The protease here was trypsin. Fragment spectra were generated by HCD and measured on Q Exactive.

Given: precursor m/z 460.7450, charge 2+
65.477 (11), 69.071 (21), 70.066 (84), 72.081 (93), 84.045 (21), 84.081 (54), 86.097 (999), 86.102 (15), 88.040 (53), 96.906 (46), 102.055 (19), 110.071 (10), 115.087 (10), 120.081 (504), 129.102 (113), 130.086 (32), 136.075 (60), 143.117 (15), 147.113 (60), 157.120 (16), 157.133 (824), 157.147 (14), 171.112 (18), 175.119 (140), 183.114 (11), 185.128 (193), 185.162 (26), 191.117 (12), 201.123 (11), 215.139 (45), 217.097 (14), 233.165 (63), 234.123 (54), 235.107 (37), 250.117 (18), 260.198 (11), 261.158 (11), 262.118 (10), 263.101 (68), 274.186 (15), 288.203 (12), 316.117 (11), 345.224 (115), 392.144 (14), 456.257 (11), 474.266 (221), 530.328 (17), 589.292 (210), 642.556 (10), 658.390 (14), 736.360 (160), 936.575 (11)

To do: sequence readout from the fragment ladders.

At charge 2+, a precursor m/z of 460.7450 gives a neutral mass of 919.475 Da.

Take water plus a proton (19.018) as the start and read the y series from the C-terminus:
y1 175.119: +156.101 = R
y2 274.186: +99.067 = V
y3 345.224: +71.038 = A
y4 474.266: +129.042 = E
y5 589.292: +115.026 = D
y6 736.360: +147.068 = F
From: last y ion; to: whole peptide (MH+); difference: 184.12 = possibly A + L/I (order not shown)

These steps get as far as [gap 184.12]FDEAVR, leaving the gaps open.

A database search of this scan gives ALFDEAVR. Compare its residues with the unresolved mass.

AL accounts for the 184.12 gap (calc. 184.121).
Whole peptide: calculated 919.476 Da, measured 919.475.

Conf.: 99%
Peaks accounted for: 72.081: V immonium, 84.045: E-H2O immonium, 86.097: L/I immonium, 88.040: D immonium, 102.055: E immonium, 120.081: F immonium, 143.117: int(AV-CO), 157.133: a2, 171.112: int(AV), 175.119: y1, 185.128: b2, 233.165: int(LF-CO), 235.107: int(FD-CO), 261.158: int(LF), 263.101: int(FD), 274.186: y2, 345.224: y3, 392.144: int(FDE), 456.257: y4-H2O, 474.266: y4, 589.292: y5, 736.360: y6